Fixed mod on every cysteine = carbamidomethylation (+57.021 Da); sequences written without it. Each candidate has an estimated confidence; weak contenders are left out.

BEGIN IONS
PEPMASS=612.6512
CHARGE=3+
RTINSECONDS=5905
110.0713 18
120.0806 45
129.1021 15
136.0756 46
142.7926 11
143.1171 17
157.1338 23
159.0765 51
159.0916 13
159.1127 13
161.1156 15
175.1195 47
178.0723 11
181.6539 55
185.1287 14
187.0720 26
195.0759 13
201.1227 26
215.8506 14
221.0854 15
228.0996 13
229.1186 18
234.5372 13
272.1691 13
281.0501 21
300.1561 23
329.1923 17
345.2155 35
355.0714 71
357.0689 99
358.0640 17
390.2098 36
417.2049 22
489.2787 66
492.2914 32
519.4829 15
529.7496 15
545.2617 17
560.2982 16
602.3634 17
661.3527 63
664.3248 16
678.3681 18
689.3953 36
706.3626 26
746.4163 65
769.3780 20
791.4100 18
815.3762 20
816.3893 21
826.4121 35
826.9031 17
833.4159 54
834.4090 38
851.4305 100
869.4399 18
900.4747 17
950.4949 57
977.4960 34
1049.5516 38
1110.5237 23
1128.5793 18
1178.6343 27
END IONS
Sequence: DAITSGIEVVW[+3.9949]TNTPTK (confidence 0.90)
Chemical formula: C80H130N20O29
Bond coverage: 9 of 16
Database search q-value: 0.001
Protein: Catalase-peroxidase (katG, P9WIE5)
Position in protein: 311-327
Assignments: 129.1021 -> y1-18; 159.0765 -> a2; 159.0916 -> imm W; 187.0720 -> b2; 300.1561 -> b3; 345.2155 -> y3; 417.2049 -> y7-18(2+); 545.2617 -> b6; 560.2982 -> y5; 661.3527 -> y6; 769.3780 -> b8-18; 833.4159 -> y7-18; 834.4090 -> y7-17; 851.4305 -> y7; 950.4949 -> y8; 1049.5516 -> y9

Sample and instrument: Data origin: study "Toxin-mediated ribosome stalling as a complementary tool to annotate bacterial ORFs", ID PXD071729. Sample source (organism): Mycobacterium tuberculosis H37Rv. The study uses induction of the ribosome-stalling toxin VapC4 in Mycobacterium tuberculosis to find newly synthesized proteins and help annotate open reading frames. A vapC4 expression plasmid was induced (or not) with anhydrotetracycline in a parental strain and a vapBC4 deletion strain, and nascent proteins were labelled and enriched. The proteins were cleaved with trypsin. Run on Orbitrap Eclipse.